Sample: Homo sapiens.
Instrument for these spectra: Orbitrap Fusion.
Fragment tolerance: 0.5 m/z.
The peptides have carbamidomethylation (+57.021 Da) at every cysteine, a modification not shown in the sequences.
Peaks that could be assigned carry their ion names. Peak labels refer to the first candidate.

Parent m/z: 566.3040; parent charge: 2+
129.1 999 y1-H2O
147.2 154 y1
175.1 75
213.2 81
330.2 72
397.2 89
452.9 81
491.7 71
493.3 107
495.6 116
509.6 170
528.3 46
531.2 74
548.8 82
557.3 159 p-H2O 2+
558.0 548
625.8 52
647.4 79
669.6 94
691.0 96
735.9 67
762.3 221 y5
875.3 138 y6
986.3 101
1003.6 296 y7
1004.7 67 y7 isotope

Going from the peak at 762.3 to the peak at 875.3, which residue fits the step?
The distance between the peaks is 113.0, which fits the residue mass of leucine or isoleucine (L/I), 113.1.

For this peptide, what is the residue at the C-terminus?
Lysine, i.e. K.

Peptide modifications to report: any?
Yes, report phosphorylation on Y4.

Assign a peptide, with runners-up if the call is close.
KKLY[Phospho]QIMK (very strong)

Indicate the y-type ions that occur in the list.
y1, y5, y6 and y7.